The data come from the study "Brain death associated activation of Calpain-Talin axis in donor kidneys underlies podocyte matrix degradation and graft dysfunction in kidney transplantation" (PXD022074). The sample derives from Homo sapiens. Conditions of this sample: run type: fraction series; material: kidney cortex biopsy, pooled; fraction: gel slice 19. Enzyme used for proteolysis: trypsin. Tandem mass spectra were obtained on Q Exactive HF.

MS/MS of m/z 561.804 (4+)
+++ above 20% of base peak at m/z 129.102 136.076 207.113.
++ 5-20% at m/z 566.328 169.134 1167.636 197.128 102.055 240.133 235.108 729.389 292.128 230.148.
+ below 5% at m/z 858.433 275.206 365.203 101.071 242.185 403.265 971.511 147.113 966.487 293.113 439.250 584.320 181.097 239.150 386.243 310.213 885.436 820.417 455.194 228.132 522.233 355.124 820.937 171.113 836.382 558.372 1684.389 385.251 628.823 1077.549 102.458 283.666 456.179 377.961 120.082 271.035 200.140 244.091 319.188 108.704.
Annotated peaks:
y1+ +K	147.11
y2+ +K	275.21
y3+ +Q	403.27
y4+ +Y	566.33
y4++	283.67
y5+ +Y	729.39
y5++	365.20
y6+ +E	858.43
y7+ +L	971.51
y9+ +PV	1167.64
y9++	584.32
y15++	966.49
b2+ +LK	242.19
b9+	1077.55
y1-H2O+	129.10
y3-H2O+	385.25
y3-NH3+	386.24
b11-NH3++	628.82
internal PVL	310.21
internal PVLE	439.25
immonium Q	101.07
immonium E	102.06
immonium Y	136.08
ID: LKAYEDQTKPVLEYYQKK
Assignment confidence: firm, 99%
Modified residues: none
Elemental formula: C104H162N24O31
Cleavages seen: 10 of 17
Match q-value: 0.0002
Neutral mass: 2243.187 Da
Order not fixed by the main ion series: L1-K2, Y4-K9, P10-V11